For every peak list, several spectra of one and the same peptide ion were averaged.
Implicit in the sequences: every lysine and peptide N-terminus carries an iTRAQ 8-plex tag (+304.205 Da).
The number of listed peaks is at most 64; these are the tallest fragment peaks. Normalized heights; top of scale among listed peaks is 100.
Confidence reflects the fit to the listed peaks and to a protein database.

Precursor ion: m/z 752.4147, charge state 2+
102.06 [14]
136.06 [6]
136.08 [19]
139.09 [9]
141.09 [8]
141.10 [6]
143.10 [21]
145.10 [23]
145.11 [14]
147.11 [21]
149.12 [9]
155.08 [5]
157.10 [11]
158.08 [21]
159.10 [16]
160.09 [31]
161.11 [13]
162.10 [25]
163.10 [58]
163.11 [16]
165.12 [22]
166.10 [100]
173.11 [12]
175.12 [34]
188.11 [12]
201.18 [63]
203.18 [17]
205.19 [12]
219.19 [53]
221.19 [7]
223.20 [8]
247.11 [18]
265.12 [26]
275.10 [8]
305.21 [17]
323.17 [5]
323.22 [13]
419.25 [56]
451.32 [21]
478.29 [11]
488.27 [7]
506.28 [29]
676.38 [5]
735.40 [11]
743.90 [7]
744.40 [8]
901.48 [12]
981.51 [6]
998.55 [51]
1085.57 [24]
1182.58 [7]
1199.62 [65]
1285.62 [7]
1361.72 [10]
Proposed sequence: NSPPQYAGPIR
Certainty: 99%
PTMs: only the fixed ones | Chemical formula: C60[13C]7H106N19[15N]O19 | Calculated mass: 1502.8148 Da | Share of listed intensity explained: 32% | Bonds covered: 5 of 10 | Protein match: Penicillin-binding protein 1A (mrcA, P02918) | Position in protein: 506-516 | Species: Escherichia coli | Order not fixed by the main ion series: P4-Q5, Y6-I10
Fragment annotation:
136.08  Y immonium
175.12  y1
305.21  whole tag
323.17  int PPQ
419.25  b1
478.29  a2
488.27  b2-H2O
506.28  b2
676.38  y6
743.90  p-NH3²⁺
744.40  p-NH3²⁺ iso1
901.48  y8
981.51  y9-NH3
998.55  y9
1085.57  y10
1199.62  b9-NH3

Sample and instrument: In terms of species, the sample is from Escherichia coli. Fragmentation technique: HCD.